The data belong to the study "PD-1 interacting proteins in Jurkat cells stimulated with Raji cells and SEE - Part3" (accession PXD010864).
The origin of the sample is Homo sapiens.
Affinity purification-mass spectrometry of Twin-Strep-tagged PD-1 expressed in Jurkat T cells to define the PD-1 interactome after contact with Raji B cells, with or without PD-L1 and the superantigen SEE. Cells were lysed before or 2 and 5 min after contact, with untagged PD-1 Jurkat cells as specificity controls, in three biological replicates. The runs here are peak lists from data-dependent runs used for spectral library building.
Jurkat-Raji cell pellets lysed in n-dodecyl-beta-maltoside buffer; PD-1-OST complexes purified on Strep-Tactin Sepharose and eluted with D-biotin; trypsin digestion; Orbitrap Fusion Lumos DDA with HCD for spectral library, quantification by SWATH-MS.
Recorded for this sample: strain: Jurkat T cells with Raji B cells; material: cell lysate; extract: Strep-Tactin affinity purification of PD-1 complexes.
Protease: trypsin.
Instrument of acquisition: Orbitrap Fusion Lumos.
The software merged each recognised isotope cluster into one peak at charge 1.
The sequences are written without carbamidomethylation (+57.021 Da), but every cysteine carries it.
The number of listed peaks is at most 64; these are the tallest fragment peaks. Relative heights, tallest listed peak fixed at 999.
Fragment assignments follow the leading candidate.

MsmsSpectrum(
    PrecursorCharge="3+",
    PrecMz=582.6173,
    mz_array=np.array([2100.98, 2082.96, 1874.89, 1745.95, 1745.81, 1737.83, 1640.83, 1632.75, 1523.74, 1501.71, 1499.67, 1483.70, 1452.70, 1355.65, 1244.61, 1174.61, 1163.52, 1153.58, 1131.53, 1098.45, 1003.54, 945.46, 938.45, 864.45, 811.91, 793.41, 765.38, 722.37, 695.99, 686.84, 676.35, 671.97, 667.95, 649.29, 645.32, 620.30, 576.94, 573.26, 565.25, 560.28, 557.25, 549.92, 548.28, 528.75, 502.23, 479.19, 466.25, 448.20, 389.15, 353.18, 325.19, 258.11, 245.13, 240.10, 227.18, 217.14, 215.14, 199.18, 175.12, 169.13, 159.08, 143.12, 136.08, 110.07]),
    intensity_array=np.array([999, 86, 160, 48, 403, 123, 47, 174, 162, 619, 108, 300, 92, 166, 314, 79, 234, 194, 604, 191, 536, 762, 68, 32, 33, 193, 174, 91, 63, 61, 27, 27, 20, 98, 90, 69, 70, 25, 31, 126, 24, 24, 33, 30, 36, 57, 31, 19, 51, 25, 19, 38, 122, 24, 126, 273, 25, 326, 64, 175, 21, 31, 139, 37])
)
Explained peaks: y1 +R at 175.12, y5 at 620.30, y8 +PDL at 945.46, y10 +GE at 1131.53, y11 +L at 1244.61, y12 2+ +Q at 686.84, y13 +E at 1501.71, y14 +M at 1632.75, b2 +LM at 245.13, b4 +EQ at 502.23, y9-H2O 2+ at 528.75, y12-NH3 at 1355.65, y13-H2O at 1483.70, a2 at 217.14, p-NH3 3+ at 576.94, int(MEQ) at 389.15
Match: LMEQLGEPDLSDKDR (0.99)
Mods: none
Calculated monoisotopic mass: 1744.8302 Da
Matched intensity: 39%
Backbone bonds with an ion: 8 of 14
Source protein: Acetyl-CoA carboxylase 2 (ACACB, O00763)
Residues: 2258-2272